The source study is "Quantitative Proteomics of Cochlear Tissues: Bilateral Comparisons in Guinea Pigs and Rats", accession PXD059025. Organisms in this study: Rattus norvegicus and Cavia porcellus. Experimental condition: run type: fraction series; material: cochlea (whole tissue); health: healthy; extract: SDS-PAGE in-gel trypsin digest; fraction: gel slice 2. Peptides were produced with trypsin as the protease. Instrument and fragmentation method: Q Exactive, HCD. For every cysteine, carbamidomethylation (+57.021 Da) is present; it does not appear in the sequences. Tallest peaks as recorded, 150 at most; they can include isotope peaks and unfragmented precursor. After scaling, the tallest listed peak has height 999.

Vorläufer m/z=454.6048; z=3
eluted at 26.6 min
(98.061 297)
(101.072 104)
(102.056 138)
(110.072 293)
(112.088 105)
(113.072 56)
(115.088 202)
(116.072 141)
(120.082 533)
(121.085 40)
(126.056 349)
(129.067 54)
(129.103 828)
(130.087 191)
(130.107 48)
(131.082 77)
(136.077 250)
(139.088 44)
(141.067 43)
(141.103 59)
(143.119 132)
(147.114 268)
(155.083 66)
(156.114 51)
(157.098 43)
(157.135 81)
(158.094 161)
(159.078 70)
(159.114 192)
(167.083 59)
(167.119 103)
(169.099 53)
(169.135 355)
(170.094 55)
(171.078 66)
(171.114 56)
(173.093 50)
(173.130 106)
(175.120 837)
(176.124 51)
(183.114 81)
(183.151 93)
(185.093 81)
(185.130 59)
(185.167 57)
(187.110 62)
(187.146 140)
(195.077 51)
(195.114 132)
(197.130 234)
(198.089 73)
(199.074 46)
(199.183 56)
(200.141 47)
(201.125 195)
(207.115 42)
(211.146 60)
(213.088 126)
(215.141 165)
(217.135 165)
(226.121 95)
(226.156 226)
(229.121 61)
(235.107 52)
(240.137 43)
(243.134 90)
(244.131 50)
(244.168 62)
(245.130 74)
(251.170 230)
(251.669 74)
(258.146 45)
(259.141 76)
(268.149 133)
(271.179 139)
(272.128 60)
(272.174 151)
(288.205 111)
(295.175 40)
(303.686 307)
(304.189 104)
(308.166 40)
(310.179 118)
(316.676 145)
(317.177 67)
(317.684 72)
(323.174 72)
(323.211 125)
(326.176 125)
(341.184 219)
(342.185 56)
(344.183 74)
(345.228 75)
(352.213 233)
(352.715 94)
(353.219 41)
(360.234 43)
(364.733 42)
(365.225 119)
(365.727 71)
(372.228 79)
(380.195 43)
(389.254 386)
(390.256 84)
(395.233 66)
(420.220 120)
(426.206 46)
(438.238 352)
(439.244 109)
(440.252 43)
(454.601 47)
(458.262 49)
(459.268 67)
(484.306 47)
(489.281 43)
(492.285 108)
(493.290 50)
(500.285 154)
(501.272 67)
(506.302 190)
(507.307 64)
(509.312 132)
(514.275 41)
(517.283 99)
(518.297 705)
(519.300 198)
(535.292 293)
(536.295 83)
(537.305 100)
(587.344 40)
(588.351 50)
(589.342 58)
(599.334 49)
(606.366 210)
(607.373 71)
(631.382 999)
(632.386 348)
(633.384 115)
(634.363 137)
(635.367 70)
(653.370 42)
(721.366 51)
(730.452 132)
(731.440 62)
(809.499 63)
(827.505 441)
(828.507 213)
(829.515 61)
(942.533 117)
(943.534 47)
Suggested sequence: PPPKDPVIETIR
Certainty: 0.99
Modifications: none | Chemical formula: C62H104N16O18 | Intensity explained: 42% | Bond coverage: 9 of 11 | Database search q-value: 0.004 | Precursor neutral mass: 1360.793 Da | Termini: one end was not made by the enzyme | Residues whose order the peaks leave open: P3-K4
Fragment annotation: 631.38 = y5 | 175.12 = y1 | 518.30 = y4 | 827.51 = y7 | 389.25 = y3 | 438.24 = internal PPKD | 632.39 = y5 13C | 535.29 = b5 | 341.18 = internal PKD | 828.51 = y7 13C | 519.30 = y4 13C | 158.09 = y1-17 | 500.29 = y4-18 | 316.68 = b6^2 | 271.18 = y2-17 | 102.06 = Imm-E | 634.36 = internal PPKDPV | 268.15 = b5^2 | 730.45 = y6 | 195.11 = b2 | 323.21 = internal PPK | 326.18 = internal IET-18 | 942.53 = y8 | 633.38 = y5 13C2 | 288.21 = y2 | 439.24 = internal PPKD 13C | 112.09 = Imm-R-17 | 167.12 = a2 | 537.31 = internal PKDPV | 517.28 = b5-18 | 390.26 = y3 13C | 536.30 = b5 13C | 372.23 = y3-17 | 259.14 = b5-18^2 | 344.18 = internal IET | 635.37 = internal PPKDPV 13C | 317.18 = b6^2 13C | 501.27 = y4-17 | 809.50 = y7-18 | 829.52 = y7 13C2 | 342.19 = internal PKD 13C | 176.12 = y1 13C | 943.53 = y8 13C | 454.60 = precursor^3 | 440.25 = internal KDPV | 308.17 = b6-17^2